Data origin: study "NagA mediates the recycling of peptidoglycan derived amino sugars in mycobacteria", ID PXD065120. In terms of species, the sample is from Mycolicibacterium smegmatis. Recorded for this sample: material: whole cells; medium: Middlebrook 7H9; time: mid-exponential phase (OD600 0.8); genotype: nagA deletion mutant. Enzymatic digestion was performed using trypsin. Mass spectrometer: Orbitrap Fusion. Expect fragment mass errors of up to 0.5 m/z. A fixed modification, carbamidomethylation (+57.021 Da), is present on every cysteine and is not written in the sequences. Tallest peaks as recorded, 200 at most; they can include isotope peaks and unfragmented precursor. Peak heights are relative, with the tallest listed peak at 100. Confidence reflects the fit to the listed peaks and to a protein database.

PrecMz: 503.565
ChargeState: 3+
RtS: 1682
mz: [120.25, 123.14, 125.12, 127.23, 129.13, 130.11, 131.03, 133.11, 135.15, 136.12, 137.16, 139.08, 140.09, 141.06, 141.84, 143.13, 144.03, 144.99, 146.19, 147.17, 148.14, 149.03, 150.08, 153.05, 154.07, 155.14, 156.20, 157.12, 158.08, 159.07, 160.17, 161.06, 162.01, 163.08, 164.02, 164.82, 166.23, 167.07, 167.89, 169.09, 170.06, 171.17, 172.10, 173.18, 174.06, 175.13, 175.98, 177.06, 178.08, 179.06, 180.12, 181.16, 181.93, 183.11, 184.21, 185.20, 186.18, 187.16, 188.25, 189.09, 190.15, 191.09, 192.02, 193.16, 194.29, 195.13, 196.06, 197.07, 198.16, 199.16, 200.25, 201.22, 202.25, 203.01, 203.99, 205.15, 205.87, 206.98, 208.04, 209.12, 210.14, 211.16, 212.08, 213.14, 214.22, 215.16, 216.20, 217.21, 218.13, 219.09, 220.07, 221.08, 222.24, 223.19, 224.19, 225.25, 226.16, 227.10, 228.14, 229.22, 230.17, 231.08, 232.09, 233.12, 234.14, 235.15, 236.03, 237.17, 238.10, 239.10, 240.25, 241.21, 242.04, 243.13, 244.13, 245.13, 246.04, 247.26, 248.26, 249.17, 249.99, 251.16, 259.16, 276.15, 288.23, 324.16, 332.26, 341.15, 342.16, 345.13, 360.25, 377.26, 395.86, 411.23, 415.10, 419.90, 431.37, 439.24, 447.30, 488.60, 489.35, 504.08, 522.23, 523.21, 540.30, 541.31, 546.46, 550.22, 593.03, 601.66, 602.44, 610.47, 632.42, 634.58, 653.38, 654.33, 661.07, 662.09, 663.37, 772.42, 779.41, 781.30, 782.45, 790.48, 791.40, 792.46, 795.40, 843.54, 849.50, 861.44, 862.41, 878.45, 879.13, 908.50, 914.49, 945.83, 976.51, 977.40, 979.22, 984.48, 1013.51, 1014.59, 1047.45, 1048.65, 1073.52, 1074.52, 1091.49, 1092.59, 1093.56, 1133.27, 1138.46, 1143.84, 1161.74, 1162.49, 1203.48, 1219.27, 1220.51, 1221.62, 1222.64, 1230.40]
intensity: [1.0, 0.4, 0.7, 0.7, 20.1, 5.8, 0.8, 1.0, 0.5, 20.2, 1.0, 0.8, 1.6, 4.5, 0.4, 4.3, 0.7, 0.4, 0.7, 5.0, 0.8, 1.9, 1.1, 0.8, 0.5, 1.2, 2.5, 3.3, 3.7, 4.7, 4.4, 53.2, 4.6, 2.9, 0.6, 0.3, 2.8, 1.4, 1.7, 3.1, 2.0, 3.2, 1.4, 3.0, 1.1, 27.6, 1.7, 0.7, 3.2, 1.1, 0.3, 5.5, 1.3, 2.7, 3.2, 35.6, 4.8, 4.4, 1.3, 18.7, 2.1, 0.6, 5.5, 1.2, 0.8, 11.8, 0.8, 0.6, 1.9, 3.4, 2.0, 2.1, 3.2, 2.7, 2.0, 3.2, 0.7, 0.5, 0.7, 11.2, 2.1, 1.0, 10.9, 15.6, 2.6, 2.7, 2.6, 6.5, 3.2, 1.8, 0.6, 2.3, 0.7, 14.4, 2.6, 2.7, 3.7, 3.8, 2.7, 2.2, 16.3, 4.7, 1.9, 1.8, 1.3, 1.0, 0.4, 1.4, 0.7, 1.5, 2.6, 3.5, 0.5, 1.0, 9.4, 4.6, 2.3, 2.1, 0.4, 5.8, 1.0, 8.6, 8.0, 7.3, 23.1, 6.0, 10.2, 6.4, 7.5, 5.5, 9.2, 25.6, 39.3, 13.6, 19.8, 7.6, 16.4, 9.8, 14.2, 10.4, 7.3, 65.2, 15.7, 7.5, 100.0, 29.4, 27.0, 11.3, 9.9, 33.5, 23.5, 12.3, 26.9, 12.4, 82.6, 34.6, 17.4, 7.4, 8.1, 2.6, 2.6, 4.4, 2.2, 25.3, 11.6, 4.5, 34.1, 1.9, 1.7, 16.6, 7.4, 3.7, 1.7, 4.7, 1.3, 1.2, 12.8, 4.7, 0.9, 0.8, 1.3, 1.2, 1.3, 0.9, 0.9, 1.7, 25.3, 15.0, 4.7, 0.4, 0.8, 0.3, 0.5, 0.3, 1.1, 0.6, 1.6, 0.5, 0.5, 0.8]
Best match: GMTQDDAHIYTTR
How sure: 99%
Modified residues: none
Share of listed intensity explained: 47%
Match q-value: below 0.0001
Organism: Mycolicibacterium smegmatis
Observed mass: 1507.673 Da
Stretches of unproven order: G1-M2
Peak identities:
136.12  imm Y
157.12  y1-H2O
158.08  y1-NH3
161.06  a2
175.13  y1
189.09  b2
259.16  y2-NH3
276.15  y2
288.23  y7³⁺
360.25  b7²⁺ or y3-NH3
377.26  y3
395.86  y6²⁺
431.37  y7²⁺
488.60  y8²⁺
522.23  y4-H2O
540.30  y4
541.31  y4 iso1
546.46  y9²⁺
610.47  y10²⁺
653.38  y5
654.33  y5 iso1
661.07  y11²⁺
790.48  y6
791.40  y6 iso1
861.44  y7
862.41  y7 iso1
976.51  y8
977.40  y8 iso1
1091.49  y9
1092.59  y9 iso1